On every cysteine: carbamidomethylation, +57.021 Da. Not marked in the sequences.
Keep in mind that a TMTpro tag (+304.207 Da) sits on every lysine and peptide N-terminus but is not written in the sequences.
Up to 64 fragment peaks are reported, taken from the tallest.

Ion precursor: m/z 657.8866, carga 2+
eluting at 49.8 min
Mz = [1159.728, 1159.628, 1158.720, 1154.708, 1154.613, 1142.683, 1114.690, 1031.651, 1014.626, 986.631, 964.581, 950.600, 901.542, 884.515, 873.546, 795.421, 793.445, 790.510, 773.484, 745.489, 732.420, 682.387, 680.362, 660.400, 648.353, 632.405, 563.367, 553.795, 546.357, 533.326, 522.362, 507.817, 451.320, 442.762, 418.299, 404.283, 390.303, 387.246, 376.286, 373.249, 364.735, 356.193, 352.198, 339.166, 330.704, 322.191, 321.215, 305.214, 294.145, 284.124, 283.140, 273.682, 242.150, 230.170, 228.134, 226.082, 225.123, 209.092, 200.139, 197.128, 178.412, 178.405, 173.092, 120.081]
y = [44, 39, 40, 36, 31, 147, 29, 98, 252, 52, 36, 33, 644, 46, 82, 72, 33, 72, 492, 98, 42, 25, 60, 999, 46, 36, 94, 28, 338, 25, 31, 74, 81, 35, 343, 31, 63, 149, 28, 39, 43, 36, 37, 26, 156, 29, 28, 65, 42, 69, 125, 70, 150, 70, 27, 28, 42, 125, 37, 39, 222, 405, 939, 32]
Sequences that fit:
1. LQNLQLQPG (secure)
Mods: only the fixed ones
Theoretical neutral mass: 1313.7628 Da
Error: -3.1 ppm
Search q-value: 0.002
Observed mass: 1313.759 Da
Order not fixed by the main ion series: P8-G9
Fragment ions: {"173.092": "y2", "200.139": "int. NL-CO", "228.134": "int. NL", "242.150": "int. LQ", "283.140": "y3-H2O", "284.124": "y3-NH3", "305.214": "tag ion", "356.193": "int. QNL", "390.303": "a1", "418.299": "b1", "546.357": "b2", "632.405": "a3", "660.400": "b3", "745.489": "a4", "773.484": "b4", "873.546": "a5", "884.515": "b5-NH3", "901.542": "b5", "986.631": "a6", "1014.626": "b6", "1114.690": "a7", "1142.683": "b7"}

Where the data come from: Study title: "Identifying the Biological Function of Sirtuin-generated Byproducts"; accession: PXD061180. Organism of origin: Homo sapiens. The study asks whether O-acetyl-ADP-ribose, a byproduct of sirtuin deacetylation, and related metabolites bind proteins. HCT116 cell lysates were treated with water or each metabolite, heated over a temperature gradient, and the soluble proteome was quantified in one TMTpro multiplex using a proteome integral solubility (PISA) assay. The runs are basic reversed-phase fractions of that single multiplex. Sample conditions: strain: HCT116; material: cell lysate; extract: soluble fraction after 48-58 °C heat gradient; multiplexed treatments: water control, O-acetyl-ADP-ribose, ADP-ribose, nicotinamide, NAD, AMP (1 mM each). The peptides come from proteins digested with trypsin. Which instrument and fragmentation? Orbitrap Fusion Lumos and HCD.